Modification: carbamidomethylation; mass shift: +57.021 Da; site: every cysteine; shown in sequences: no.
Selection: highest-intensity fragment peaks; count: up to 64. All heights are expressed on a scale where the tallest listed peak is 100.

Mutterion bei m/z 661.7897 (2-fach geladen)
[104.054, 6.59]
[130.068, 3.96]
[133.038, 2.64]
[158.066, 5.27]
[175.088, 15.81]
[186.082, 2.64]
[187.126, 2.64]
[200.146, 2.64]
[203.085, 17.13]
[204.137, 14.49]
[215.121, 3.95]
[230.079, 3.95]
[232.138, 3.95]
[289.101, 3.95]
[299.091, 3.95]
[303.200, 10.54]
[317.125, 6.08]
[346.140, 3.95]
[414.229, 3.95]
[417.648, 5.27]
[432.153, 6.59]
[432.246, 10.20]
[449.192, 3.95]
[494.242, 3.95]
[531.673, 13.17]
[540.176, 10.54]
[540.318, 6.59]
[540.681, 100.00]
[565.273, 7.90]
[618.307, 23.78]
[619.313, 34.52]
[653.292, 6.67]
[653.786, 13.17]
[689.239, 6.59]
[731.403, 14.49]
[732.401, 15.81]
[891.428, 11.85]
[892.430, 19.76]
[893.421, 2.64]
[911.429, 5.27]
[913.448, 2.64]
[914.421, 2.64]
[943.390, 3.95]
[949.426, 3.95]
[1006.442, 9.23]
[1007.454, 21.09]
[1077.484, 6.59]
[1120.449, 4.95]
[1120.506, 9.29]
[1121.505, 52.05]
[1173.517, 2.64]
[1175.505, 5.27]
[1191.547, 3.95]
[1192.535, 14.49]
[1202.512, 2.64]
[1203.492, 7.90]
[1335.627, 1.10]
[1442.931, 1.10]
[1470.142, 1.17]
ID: MANDCIGEEVGK, confident
Mass error: +0.5 ppm | Bond coverage: 9 of 11 | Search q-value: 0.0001 | From protein: Phosphoglycerate kinase (CEY00_Acc21567, A0A2R6PR64) | Protein's organism: Actinidia chinensis | Residues the ladder does not order: G7-E8, G11-K12
Marked peaks:
618.307 y6
203.085 b2
175.088 a2
204.137 y2
731.403 y7
891.428 y8
303.200 y3
432.246 y4
1120.506 y10
1006.442 y9
104.054 imm. M
432.153 b4
317.125 b3
414.229 y4-18
1191.547 y11
1173.517 y11-18

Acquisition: The sample was taken from Actinidia chinensis. Extracellular vesicles (pollensomes) were isolated from the medium of kiwi pollen germinated in vitro and profiled by proteomics. The aim was to characterise the vesicle proteome and its markers such as ALIX homolog. Sample details: material: extracellular vesicles from pollen; treatment: germinated pollen; medium: germination medium (10% sucrose, boric acid, calcium nitrate). Cleavage enzyme: trypsin. The instrument in this experiment was TripleTOF 6600.